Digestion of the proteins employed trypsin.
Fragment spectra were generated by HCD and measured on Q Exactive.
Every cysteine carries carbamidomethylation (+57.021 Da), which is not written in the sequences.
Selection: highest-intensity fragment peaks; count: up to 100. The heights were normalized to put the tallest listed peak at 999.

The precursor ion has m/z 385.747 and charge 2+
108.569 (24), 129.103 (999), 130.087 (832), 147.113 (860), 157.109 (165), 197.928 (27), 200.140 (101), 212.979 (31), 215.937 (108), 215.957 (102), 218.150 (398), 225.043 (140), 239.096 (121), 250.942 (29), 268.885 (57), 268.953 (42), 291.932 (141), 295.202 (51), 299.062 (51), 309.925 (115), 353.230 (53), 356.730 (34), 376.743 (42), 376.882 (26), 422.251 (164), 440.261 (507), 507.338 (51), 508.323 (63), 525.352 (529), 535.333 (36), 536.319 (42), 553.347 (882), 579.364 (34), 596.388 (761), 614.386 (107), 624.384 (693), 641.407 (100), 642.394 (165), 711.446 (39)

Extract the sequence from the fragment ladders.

The precursor ion (m/z 385.747, charge 2+) has a neutral mass of 769.479 Da.

y-ion ladder, read starting at the C-terminus, from H2O plus a proton (19.018):
y1 147.113: +128.095 = K
y2 218.150: +71.037 = A
y(n) 614.386: +396.236 = a stretch of undetermined residues
Delta mass, final y ion to intact peptide (MH+): 156.10 = R

b ions read from the N-terminal end; the starting point is a proton (1.007):
b(n) 353.230: +352.223 = a stretch of undetermined residues
b(n) 440.261: +87.031 = S
b(n) 553.347: +113.086 = L/I
b(n) 624.384: +71.037 = A
From the last b ion up to MH+ less water: 128.09 = K

Given the precursor mass, the b ion at 353.230 and the y ion at 614.386 break bonds that are 196.12 apart: a gap (could be P + V, in either order)

These singly charged ions give only part of the sequence: R[gap 196.12]SLAK. L stands for leucine or isoleucine, which have the same mass.

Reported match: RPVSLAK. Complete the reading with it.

PV weighs 196.121, for the gap of 196.12.
Whole peptide: calculated 769.481 Da, measured 769.479.

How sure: firm, 99%
Fragment annotation:
129.103 → y(1)-H2O
130.087 → y(1)-NH3
147.113 → y(1)
200.140 → y(2)-H2O
218.150 → y(2)
353.230 → b(3)
376.743 → parent-H2O^2
422.251 → b(4)-H2O
440.261 → b(4)
525.352 → a(5)
535.333 → b(5)-H2O
536.319 → b(5)-NH3
553.347 → b(5)
596.388 → a(6)
614.386 → y(6)
624.384 → b(6)